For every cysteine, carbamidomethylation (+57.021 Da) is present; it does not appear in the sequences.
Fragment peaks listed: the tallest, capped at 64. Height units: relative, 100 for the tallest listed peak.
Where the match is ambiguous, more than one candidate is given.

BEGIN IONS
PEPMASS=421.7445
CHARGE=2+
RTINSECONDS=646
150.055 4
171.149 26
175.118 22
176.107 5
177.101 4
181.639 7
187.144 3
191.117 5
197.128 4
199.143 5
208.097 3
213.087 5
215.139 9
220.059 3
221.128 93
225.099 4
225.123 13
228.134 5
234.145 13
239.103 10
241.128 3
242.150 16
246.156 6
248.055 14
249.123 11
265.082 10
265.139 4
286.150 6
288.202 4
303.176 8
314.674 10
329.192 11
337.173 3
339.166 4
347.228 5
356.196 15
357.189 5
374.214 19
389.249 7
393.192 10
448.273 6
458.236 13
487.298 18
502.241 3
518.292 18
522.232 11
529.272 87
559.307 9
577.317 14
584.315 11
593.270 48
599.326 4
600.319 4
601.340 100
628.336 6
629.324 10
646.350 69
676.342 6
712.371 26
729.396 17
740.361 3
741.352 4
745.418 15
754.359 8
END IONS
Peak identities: {"175.118": "y1", "225.123": "b2-NH3", "242.150": "b2", "286.150": "y2-NH3", "303.176": "y2", "339.166": "b3-NH3", "356.196": "b3", "357.189": "y3-NH3", "374.214": "y3", "487.298": "y4", "584.315": "y5-NH3", "601.340": "y5", "712.371": "y6-NH3", "729.396": "y6"}
Call: LQNLAQR [very strong, 99%]
Chemical formula: C35H63N13O11
Mass error: -3.0 ppm
Source protein: Vacuolar protein sorting-associated protein 27 (VPS27, P40343)
Protein's organism: Saccharomyces cerevisiae
Stretches of unproven order: none

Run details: In terms of species, the sample is from Saccharomyces cerevisiae. Experimental condition: strain: BY4741; material: isolated vacuoles; genotype: vps35 deletion; time: stationary phase. enzyme=trypsin. MS instrument: Orbitrap Eclipse | fragmentation: HCD.